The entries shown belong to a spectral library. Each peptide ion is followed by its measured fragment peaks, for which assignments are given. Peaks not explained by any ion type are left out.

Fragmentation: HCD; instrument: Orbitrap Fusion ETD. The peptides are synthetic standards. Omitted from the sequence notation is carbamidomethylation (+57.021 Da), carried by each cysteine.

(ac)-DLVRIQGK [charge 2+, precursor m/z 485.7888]
101.071 6 immonium Q
129.102 80 y1-H2O
130.050 6 a1
130.087 14 y1-NH3
147.113 29 y1
158.045 8 b1
186.124 11 y2-H2O
187.107 7 y2-NH3
204.134 48 y2
271.128 22 b2
314.182 6 y3-H2O
315.167 14 y3-NH3
350.728 8 y6++
398.756 13 y7-NH3++
407.269 100 y7++
445.278 9 y4
477.277 18 p-NH3++
526.298 26 b4
584.353 17 y5-NH3
601.377 39 y5
611.392 15 a5
639.381 21 b5
683.422 19 y6-NH3
700.446 40 y6
739.446 10 a6
767.440 51 b6
Match probability: 0.90

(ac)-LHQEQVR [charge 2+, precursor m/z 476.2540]
110.071 41 immonium H
128.107 5 a1
156.102 1 b1
158.093 2 y1-NH3
175.119 10 y1
257.161 1 y2-NH3
265.165 2 a2
266.125 6 internal HQ
274.187 3 y2
275.149 3 b2-H2O
293.161 20 b2
389.701 2 y6-H2O++
390.193 3 y6-NH3++
398.706 100 y6++
402.245 6 y3
421.221 6 b3
467.249 21 p-H2O++
467.744 16 p-NH3++
531.288 25 y4
550.261 3 b4
641.335 4 y5-H2O
642.323 8 y5-NH3
659.346 65 y5
678.318 3 b5
796.407 9 y6
Match probability: 0.85

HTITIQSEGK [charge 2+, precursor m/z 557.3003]
110.071 50 immonium H
129.102 36 y1-H2O
130.086 6 y1-NH3
147.113 18 y1
204.134 22 y2
239.113 61 b2
333.180 5 y3
352.197 7 b3
420.207 15 y4
548.293 100 p-H2O++
661.353 6 y6
677.356 5 b6-NH3
762.400 31 y7
875.477 50 y8
976.522 27 y9
Match probability: 0.99

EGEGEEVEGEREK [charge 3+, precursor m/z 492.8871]
102.055 17 a1
129.102 33 y1-H2O
130.085 8 y1-NH3
147.112 13 y1
169.060 37 b2-H2O
187.071 40 b2
298.103 14 b3-H2O
309.665 12 y5++
365.181 13 y6-H2O++
374.187 14 y6++
423.720 30 y7++
479.234 51 y8-H2O++
488.240 56 y8++
543.757 13 y9-H2O++
581.273 100 y10++
618.320 46 y5
636.792 17 y11-H2O++
674.307 12 y12++
747.359 30 y6
Match probability: 0.99